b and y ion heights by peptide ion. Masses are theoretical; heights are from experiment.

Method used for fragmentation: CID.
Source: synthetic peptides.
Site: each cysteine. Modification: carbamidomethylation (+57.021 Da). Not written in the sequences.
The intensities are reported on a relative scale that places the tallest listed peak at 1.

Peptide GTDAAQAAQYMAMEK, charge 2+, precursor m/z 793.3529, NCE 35
> pico 274.103 intens. 0.02 <b3>
> pico 276.155 intens. 0.06 <y2>
> pico 345.140 intens. 0.05 <b4>
> pico 407.196 intens. 0.22 <y3>
> pico 416.178 intens. 0.16 <b5>
> pico 478.233 intens. 0.42 <y4>
> pico 486.220 intens. 0.03 <y8 2+>
> pico 544.236 intens. 0.15 <b6>
> pico 585.768 intens. 0.02 <y10 2+>
> pico 609.273 intens. 0.30 <y5>
> pico 615.273 intens. 0.27 <b7>
> pico 621.286 intens. 0.04 <y11 2+>
> pico 656.805 intens. 0.05 <y12 2+>
> pico 686.310 intens. 0.25 <b8>
> pico 714.318 intens. 0.04 <y13 2+>
> pico 764.842 intens. 0.28 <y14 2+>
> pico 772.337 intens. 0.48 <y6>
> pico 814.369 intens. 0.13 <b9>
> pico 900.395 intens. 0.48 <y7>
> pico 971.432 intens. 1.00 <y8>
> pico 977.432 intens. 0.17 <b10>
> pico 1042.470 intens. 0.91 <y9>
> pico 1108.473 intens. 0.28 <b11>
> pico 1170.528 intens. 0.56 <y10>
> pico 1179.510 intens. 0.24 <b12>
> pico 1241.565 intens. 0.21 <y11>
> pico 1310.550 intens. 0.17 <b13>
> pico 1312.602 intens. 0.02 <y12>
> pico 1439.593 intens. 0.18 <b14>

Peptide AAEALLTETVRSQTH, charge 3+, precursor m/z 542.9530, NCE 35
> pico 257.124 intens. 0.02 <y2>
> pico 272.124 intens. 0.10 <b3>
> pico 314.662 intens. 0.03 <y5 2+>
> pico 343.161 intens. 0.13 <b4>
> pico 364.196 intens. 0.06 <y6 2+>
> pico 385.183 intens. 0.01 <y3>
> pico 414.720 intens. 0.10 <y7 2+>
> pico 456.245 intens. 0.29 <b5>
> pico 472.215 intens. 0.02 <y4>
> pico 479.241 intens. 0.33 <y8 2+>
> pico 529.765 intens. 0.57 <y9 2+>
> pico 569.329 intens. 0.20 <b6>
> pico 578.322 intens. 0.04 <b11 2+>
> pico 586.307 intens. 1.00 <y10 2+>
> pico 642.849 intens. 0.58 <y11 2+>
> pico 670.377 intens. 0.10 <b7>
> pico 678.367 intens. 0.50 <y12 2+>
> pico 685.867 intens. 0.06 <b13 2+>
> pico 736.391 intens. 0.02 <b14 2+>
> pico 742.889 intens. 0.90 <y13 2+>
> pico 778.407 intens. 0.08 <y14 2+>
> pico 799.420 intens. 0.01 <b8>
> pico 900.467 intens. 0.02 <b9>

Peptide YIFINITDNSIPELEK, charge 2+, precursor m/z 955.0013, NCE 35
> pico 389.239 intens. 0.04 <y3>
> pico 424.223 intens. 0.03 <b3>
> pico 518.282 intens. 0.01 <y4>
> pico 537.307 intens. 0.02 <b4>
> pico 615.335 intens. 1.00 <y5>
> pico 651.350 intens. 0.04 <b5>
> pico 728.419 intens. 0.07 <y6>
> pico 764.434 intens. 0.09 <b6>
> pico 815.451 intens. 0.04 <y7>
> pico 865.482 intens. 0.03 <b7>
> pico 929.494 intens. 0.05 <y8>
> pico 980.509 intens. 0.02 <b8>
> pico 1044.521 intens. 0.07 <y9>
> pico 1094.552 intens. 0.03 <b9>
> pico 1145.568 intens. 0.24 <y10>
> pico 1181.584 intens. 0.07 <b10>
> pico 1258.652 intens. 0.08 <y11>
> pico 1294.668 intens. 0.37 <b11>
> pico 1372.695 intens. 0.15 <y12>
> pico 1485.780 intens. 0.03 <y13>
> pico 1520.763 intens. 0.02 <b13>
> pico 1633.847 intens. 0.03 <b14>
> pico 1762.890 intens. 0.02 <b15>

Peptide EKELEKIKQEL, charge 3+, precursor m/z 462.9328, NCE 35
> pico 132.102 intens. 0.03 <y1>
> pico 258.145 intens. 0.05 <b2>
> pico 261.145 intens. 0.02 <y2>
> pico 315.161 intens. 0.06 <b5 2+>
> pico 315.695 intens. 0.08 <y5 2+>
> pico 379.208 intens. 0.08 <b6 2+>
> pico 379.742 intens. 0.03 <y6 2+>
> pico 387.187 intens. 0.03 <b3>
> pico 389.203 intens. 0.06 <y3>
> pico 435.750 intens. 0.15 <b7 2+>
> pico 444.263 intens. 0.10 <y7 2+>
> pico 499.798 intens. 0.13 <b8 2+>
> pico 500.271 intens. 0.08 <b4>
> pico 517.298 intens. 0.26 <y4>
> pico 563.827 intens. 0.26 <b9 2+>
> pico 565.327 intens. 0.10 <y9 2+>
> pico 628.348 intens. 0.76 <b10 2+>
> pico 629.314 intens. 0.63 <b5>
> pico 630.382 intens. 1.00 <y5>
> pico 757.409 intens. 0.05 <b6>
> pico 870.493 intens. 0.05 <b7>
> pico 998.588 intens. 0.02 <b8>

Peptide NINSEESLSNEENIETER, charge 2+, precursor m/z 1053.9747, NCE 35
> pico 342.177 intens. 0.01 <b3>
> pico 405.209 intens. 0.16 <y3>
> pico 429.209 intens. 0.01 <b4>
> pico 534.252 intens. 0.47 <y4>
> pico 558.252 intens. 0.04 <b5>
> pico 647.336 intens. 0.15 <y5>
> pico 687.294 intens. 0.08 <b6>
> pico 761.379 intens. 0.26 <y6>
> pico 774.326 intens. 0.08 <b7>
> pico 775.352 intens. 0.01 <y13 2+>
> pico 883.390 intens. 0.05 <y15 2+>
> pico 887.411 intens. 0.25 <b8>
> pico 890.421 intens. 0.28 <y7>
> pico 940.411 intens. 0.24 <y16 2+>
> pico 974.443 intens. 0.11 <b9>
> pico 996.953 intens. 0.03 <y17 2+>
> pico 1019.464 intens. 0.24 <y8>
> pico 1088.485 intens. 0.04 <b10>
> pico 1133.507 intens. 0.35 <y9>
> pico 1217.528 intens. 0.12 <b11>
> pico 1220.539 intens. 1.00 <y10>
> pico 1333.623 intens. 0.21 <y11>
> pico 1346.571 intens. 0.11 <b12>
> pico 1420.655 intens. 0.36 <y12>
> pico 1460.614 intens. 0.05 <b13>
> pico 1549.698 intens. 0.15 <y13>
> pico 1573.698 intens. 0.31 <b14>
> pico 1678.740 intens. 0.04 <y14>
> pico 1702.740 intens. 0.09 <b15>
> pico 1765.772 intens. 0.07 <y15>
> pico 1803.788 intens. 0.03 <b16>
> pico 1879.815 intens. 0.03 <y16>
> pico 1932.830 intens. 0.06 <b17>

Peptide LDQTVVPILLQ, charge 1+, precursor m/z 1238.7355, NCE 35
> pico 557.293 intens. 0.02 <b5>
> pico 583.381 intens. 1.00 <y5>
> pico 656.361 intens. 0.11 <b6>
> pico 682.450 intens. 0.19 <y6>
> pico 753.414 intens. 0.01 <b7>
> pico 781.518 intens. 0.02 <y7>
> pico 866.498 intens. 0.14 <b8>
> pico 882.566 intens. 0.04 <y8>
> pico 979.582 intens. 0.28 <b9>
> pico 1010.624 intens. 0.02 <y9>
> pico 1092.666 intens. 0.51 <b10>